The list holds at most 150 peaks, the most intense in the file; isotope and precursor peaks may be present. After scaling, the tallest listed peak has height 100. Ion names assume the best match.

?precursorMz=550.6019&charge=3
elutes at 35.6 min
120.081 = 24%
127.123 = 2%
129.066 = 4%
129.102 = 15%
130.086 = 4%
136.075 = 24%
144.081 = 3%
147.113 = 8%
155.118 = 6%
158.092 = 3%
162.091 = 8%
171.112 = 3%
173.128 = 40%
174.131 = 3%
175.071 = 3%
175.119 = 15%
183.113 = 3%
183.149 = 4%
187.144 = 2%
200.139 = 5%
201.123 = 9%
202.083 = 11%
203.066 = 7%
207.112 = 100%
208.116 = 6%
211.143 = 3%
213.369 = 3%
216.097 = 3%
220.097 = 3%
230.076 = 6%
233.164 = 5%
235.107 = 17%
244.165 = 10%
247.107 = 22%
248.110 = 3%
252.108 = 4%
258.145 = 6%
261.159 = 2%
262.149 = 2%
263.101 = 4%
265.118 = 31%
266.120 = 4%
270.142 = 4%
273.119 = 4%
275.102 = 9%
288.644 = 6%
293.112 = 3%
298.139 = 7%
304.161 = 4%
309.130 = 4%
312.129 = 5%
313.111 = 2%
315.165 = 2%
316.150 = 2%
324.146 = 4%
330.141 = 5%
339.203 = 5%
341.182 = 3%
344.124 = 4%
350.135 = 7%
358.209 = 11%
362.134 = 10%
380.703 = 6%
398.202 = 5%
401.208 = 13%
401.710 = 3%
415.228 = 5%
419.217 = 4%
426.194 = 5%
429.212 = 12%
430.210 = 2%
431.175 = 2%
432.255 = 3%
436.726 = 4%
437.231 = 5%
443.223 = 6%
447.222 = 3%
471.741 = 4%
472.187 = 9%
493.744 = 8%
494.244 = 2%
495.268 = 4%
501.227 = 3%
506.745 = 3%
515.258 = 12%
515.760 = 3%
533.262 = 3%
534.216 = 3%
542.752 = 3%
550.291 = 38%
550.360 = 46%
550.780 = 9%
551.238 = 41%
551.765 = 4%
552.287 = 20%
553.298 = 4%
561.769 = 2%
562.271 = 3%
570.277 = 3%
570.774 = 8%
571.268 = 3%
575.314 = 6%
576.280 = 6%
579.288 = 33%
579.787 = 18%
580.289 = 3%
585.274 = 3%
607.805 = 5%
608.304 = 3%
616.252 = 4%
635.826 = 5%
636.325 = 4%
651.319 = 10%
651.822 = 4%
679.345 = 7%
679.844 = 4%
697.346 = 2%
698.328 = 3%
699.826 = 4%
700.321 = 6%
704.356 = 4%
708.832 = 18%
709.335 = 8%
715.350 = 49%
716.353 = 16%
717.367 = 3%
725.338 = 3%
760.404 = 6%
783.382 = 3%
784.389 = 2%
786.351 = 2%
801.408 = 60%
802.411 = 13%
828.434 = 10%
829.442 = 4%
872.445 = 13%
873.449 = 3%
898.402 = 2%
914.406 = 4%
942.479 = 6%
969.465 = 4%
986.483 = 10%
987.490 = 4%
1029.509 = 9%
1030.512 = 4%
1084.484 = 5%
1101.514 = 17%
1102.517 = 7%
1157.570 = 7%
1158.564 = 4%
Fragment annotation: y1 +K = 147.113, y2 +P = 244.165, y3 +N = 358.209, y4 +H = 495.268, y5 +G = 552.287, y6 +Y = 715.350, y7 +I = 828.434, y8 +N = 942.479, y8^2 = 471.741, y9 +S = 1029.509, y9^2 = 515.258, y11 +GA = 1157.570, y11^2 = 579.288, y12^2 +I = 635.826, y13^2 +S = 679.345, b2 +EY = 293.112, y1-H2O = 129.102, y1-NH3 = 130.086, y3-NH3 = 341.182, y6-NH3 = 698.328, y9-NH3^2 = 506.745, y11-H2O^2 = 570.277, y11-NH3^2 = 570.774, b2-H2O = 275.102, b3-H2O = 362.134, a2 = 265.118, internal GAS = 216.097, internal SIG = 258.145, internal ASN = 273.119, internal GHN = 309.130, internal SNI = 315.165, internal GASN = 330.141, immonium Y = 136.075, a2 M+1 = 266.120, y9^2 M+1 = 515.760, y11^2 M+1 = 579.787, y11^2 M+2 = 580.289, y12^2 M+1 = 636.325, y13^2 M+1 = 679.844, y6 M+1 = 716.353, y7 M+1 = 829.442, y9 M+1 = 1030.512, y11 M+1 = 1158.564
Assignment: EYSIGASNIYGHNPK (confidence 99%)
Modifications: none; Molecular formula: C73H108N20O24; Monoisotopic mass: 1648.7845 Da; Precursor mass error: -0.4 ppm; Explained intensity: 31%; Cleavages seen: 12 of 14; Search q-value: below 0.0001; Order not shown by the fragments: E1-Y2, G5-A6

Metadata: Species sampled: Maribacter sp. MAR_2009_72. Cells pelleted, bead-beating lysis, short SDS-PAGE run, in-gel trypsin digestion, C18 desalting; EASY-nLC 1200 with self-packed C18 column, 85 min gradient, Q Exactive HF data-dependent top 15 acquisition, label-free quantification. Experimental condition: strain: MAR_2009_72 (DSM 29384); material: cells; medium: HaHa_100V with 0.3 g/L casamino acids; treatment: galactose; dose: 2 g/L; time: harvest at OD600 0.25. enzyme=trypsin. MS2 spectra: HCD, acquired on Q Exactive HF.